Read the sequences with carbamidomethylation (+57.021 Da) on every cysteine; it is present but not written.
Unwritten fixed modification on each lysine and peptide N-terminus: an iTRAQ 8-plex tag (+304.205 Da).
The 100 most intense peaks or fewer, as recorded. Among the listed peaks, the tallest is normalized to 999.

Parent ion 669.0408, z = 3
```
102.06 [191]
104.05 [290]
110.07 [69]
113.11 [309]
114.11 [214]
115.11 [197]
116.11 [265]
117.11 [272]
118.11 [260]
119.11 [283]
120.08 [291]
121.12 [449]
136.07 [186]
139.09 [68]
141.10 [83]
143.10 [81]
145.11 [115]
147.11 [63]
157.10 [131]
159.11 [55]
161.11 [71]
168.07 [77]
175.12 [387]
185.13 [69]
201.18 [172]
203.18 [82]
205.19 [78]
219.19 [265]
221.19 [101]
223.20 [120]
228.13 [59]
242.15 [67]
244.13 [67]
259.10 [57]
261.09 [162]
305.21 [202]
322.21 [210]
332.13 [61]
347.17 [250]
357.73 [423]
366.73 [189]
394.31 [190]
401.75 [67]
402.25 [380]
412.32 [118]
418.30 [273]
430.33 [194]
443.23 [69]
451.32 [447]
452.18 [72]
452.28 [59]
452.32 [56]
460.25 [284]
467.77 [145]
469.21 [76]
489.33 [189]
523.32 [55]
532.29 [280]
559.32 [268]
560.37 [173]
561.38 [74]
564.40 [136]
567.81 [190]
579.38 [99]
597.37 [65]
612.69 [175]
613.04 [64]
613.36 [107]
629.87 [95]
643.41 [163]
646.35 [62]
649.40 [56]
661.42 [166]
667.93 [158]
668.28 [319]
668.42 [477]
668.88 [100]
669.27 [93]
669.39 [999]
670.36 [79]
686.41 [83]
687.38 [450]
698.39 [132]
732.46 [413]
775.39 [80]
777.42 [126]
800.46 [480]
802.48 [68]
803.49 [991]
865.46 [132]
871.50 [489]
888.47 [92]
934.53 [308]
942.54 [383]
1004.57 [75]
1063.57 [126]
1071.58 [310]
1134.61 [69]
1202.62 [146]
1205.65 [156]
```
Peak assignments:
* 175.12 = y1
* 347.17 = y3
* 460.25 = y4
* 559.32 = y5
* 687.38 = y6
* 800.46 = y7
* 871.50 = y8
* 942.54 = y9
* 1071.58 = y10
* 1202.62 = y11
* 418.30 = b1
* 489.33 = b2
* 560.37 = b3
* 661.42 = b4
* 732.46 = b5
* 803.49 = b6
* 934.53 = b7
* 1063.57 = b8
* 1134.61 = b9
* 1205.65 = b10
* 443.23 = y4-17
* 643.41 = b4-18
* 185.13 = internal-AL
* 228.13 = internal-QV
* 242.15 = internal-LQ
* 244.13 = internal-AAT
* 261.09 = internal-ME
* 332.13 = internal-AME
* 102.06 = Imm-E
* 104.05 = Imm-M
* 305.21 = whole tag
* 113.11 = reporter ion
* 114.11 = reporter ion
* 115.11 = reporter ion
* 116.11 = reporter ion
* 117.11 = reporter ion
* 118.11 = reporter ion
* 119.11 = reporter ion
* 121.12 = reporter ion
* 561.38 = b3 M+1
Candidate: IAATAAMEAALQVIGN(deam)R (confidence 0.98)
Mods: deamidation on N16
Chemical formula: C79[13C]7H149N24[15N]O27S
Intensity explained: 52%
Protein match: ABC transporter domain-containing protein (PHATRDRAFT_27838, B7G0T6)
Protein positions: 172-188
Protein's organism: Phaeodactylum tricornutum

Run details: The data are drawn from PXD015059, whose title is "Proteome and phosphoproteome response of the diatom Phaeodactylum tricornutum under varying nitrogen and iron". Species of origin: Phaeodactylum tricornutum. The sample: material: cells. Digestion was done with trypsin. Source instrument: LTQ Orbitrap Velos.